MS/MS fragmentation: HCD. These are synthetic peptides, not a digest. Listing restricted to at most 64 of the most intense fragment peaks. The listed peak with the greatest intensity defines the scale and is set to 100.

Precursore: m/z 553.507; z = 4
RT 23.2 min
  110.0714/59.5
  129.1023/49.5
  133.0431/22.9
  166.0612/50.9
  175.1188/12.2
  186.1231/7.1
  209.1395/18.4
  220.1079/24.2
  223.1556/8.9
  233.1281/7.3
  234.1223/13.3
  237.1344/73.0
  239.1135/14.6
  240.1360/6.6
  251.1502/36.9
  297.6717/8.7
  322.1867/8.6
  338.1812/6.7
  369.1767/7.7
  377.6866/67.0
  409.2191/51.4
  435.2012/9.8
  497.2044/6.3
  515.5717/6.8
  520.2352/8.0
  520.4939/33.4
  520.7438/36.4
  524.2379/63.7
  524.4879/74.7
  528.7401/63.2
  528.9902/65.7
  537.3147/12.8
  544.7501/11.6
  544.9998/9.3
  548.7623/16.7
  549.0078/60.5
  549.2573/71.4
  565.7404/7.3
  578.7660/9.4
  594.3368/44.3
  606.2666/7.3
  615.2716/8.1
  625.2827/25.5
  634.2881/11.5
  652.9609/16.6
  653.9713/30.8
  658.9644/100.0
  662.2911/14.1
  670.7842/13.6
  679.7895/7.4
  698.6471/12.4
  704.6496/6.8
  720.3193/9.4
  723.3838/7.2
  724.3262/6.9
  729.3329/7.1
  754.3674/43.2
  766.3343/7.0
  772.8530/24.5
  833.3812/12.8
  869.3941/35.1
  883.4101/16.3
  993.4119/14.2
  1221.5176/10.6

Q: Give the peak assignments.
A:
| m/z | ion |
|---|---|
| 175.1188 | y1 +R |
| 322.1867 | y2 +F |
| 409.2191 | y3 +S |
| 537.3147 | y4 +K |
| 594.3368 | y5 +G |
| 297.6717 | y5^2+ |
| 754.3674 | y6 +C[Carbamidomethyl] |
| 377.6866 | y6^2+ |
| 869.3941 | y7 +D |
| 435.2012 | y7^2+ |
| 766.3343 | y12^2+ |
| 625.2827 | y15^3+ +GER |
| 658.9644 | y16^3+ +T |
| 704.6496 | y17^3+ +H |
| 528.7401 | y17^4+ |
| 237.1344 | b2 +VH |
| 338.1812 | b3 +T |
| 615.2716 | b10^2+ |
| 729.3329 | b12^2+ +ID |
| 369.1767 | y6-NH3^2+ |
| 720.3193 | b12-H2O^2+ |
| 209.1395 | a2 |
| 549.0078 | precursor-H2O^4+ |
| 186.1231 | int(GK) |
| 239.1135 | int(HT) |
| 110.0714 | immonium H |
| 133.0431 | immonium C(cam) |
| 528.9902 | y17^4+ 13C |
| 549.2573 | precursor-H2O^4+ 13C |

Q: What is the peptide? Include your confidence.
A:
1) VHTGERPYEC[Carbamidomethyl]IDC[Carbamidomethyl]GKSFR, probability 99%